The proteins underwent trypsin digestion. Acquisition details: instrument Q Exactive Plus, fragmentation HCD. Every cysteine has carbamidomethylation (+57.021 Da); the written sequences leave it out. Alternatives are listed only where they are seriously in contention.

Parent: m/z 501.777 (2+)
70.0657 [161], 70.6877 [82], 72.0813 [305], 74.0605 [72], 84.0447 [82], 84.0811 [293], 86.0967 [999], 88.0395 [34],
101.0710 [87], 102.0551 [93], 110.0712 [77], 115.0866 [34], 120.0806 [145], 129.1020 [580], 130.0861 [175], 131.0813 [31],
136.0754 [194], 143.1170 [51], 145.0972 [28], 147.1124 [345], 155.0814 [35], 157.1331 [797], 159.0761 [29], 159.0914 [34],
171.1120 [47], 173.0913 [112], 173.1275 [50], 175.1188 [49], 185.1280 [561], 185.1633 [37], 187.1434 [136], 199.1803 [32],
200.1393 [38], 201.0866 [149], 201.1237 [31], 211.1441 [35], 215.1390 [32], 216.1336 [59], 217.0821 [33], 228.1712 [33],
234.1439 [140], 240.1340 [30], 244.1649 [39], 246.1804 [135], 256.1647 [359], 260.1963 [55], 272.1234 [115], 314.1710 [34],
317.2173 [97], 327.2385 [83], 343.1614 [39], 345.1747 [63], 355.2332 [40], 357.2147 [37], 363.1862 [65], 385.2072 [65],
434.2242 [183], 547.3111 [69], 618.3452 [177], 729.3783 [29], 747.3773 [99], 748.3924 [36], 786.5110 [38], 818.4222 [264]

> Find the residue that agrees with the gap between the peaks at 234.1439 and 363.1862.
Taking the difference yields 129.0423, in agreement with glutamine (Q) with deamidation, residue mass 129.0426.

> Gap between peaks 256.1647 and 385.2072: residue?
Subtraction gives 129.0425, which matches the residue mass of glutamate (E) (129.0426).

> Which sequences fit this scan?
ALAEAIAQ[Deamidated]SK
Probability: 99%

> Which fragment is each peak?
{"84.04": "immonium E-H2O", "84.08": "immonium K-NH3", "86.10": "immonium L/I", "102.06": "immonium E", "129.10": "y_1-H2O", "130.09": "y_1-NH3", "147.11": "y_1", "157.13": "a_2", "173.09": "internal AE-CO", "185.13": "b_2", "201.09": "internal AE", "216.13": "y_2-H2O", "217.08": "internal Q[Deamidated]S", "228.17": "a_3", "234.14": "y_2", "256.16": "b_3", "272.12": "internal AEA", "314.17": "internal LAE", "345.17": "y_3-H2O", "357.21": "a_4", "363.19": "y_3", "385.21": "b_4", "434.22": "y_4", "547.31": "y_5", "618.35": "y_6", "729.38": "y_7-H2O", "818.42": "y_8"}